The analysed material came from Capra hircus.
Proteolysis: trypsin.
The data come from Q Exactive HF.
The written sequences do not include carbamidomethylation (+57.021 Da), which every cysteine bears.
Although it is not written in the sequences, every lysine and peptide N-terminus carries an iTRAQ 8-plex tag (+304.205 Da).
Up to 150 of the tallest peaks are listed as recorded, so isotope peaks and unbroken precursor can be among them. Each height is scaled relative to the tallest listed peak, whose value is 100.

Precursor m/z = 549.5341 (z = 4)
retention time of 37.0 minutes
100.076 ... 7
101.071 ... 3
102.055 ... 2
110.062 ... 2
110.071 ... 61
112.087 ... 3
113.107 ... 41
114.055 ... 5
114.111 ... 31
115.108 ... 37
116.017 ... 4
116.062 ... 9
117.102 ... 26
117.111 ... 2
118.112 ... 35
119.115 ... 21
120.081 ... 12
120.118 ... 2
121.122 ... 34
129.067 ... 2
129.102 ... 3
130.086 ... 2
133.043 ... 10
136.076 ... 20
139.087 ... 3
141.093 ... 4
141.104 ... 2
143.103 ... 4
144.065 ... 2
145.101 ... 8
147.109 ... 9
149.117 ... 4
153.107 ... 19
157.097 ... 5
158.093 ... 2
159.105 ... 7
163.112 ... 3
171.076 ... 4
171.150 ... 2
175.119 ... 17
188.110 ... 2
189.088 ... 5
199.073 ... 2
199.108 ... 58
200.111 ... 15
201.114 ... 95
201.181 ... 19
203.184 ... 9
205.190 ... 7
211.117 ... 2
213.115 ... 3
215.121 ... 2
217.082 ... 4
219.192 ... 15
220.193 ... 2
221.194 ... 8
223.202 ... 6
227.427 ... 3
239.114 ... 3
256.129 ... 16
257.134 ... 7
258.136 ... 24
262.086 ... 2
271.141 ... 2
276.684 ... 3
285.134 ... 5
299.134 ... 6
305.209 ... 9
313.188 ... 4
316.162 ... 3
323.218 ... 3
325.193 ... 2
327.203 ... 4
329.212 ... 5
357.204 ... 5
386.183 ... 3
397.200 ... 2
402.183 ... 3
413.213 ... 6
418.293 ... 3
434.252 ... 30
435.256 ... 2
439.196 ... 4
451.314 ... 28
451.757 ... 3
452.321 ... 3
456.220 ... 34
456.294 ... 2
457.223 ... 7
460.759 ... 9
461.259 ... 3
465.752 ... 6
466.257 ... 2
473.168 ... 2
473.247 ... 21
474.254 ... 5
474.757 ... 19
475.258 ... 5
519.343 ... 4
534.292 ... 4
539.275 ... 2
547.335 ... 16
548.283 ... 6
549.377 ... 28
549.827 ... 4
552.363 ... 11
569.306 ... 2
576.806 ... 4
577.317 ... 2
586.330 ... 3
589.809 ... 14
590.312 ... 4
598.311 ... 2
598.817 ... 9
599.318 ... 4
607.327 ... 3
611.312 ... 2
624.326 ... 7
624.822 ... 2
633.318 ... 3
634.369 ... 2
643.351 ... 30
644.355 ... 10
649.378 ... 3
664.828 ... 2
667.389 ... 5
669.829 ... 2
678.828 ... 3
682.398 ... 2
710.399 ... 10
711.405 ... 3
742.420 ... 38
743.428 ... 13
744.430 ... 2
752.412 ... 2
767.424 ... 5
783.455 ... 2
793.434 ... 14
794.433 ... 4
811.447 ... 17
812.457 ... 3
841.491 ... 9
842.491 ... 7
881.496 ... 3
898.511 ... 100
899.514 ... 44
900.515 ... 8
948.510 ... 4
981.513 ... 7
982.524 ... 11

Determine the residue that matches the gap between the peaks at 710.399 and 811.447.
The gap comes to 101.048. The residue that fits is threonine (T), residue mass 101.048.

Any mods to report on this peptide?
Nope.

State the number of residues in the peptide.
13 residues.

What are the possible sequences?
1) EIYTHFTCATDTK | almost certain

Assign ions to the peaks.
immonium H = 110.071 | tag reporter = 113.107 | tag reporter = 115.108 | tag reporter = 118.112 | tag reporter = 121.122 | tag reporter = 114.111 | b1 = 434.252 | y1 = 451.314 | tag reporter = 117.102 | tag reporter = 119.115 | immonium Y = 136.076 | b5²⁺ = 474.757 | b4 = 811.447 | b2 = 547.335 | b4-H2O = 793.434 | b7-H2O²⁺ = 589.809 | y2 = 552.363 | b3 = 710.399 | immonium C(cam) = 133.043 | b7²⁺ = 598.817 | tag ion = 305.209 | b5-H2O²⁺ = 465.752 | y3 = 667.389 | b5²⁺ 13C = 475.258 | b7-H2O²⁺ 13C = 590.312 | b5 = 948.510 | b7²⁺ 13C = 599.318 | b4-H2O 13C = 794.433 | a2 = 519.343 | b8²⁺ = 678.828 | b3 13C = 711.405 | y1 13C = 452.321 | y3-H2O = 649.378 | b4 13C = 812.457 | y2²⁺ = 276.684 | int. THF = 386.183 | immonium E = 102.055 | b5-H2O²⁺ 13C = 466.257 | b6-H2O²⁺ = 539.275 | y3-H2O²⁺ = 325.193 | a3 = 682.398 | b8-H2O²⁺ = 669.829 | b1 13C = 435.256 | a4 = 783.455 | tag reporter = 117.111 | tag reporter = 120.118

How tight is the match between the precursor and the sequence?
The calculated m/z comes out at 549.5370, for an error of -5.3 ppm.

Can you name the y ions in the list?
y1, y2 and y3.

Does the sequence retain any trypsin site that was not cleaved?
Zero.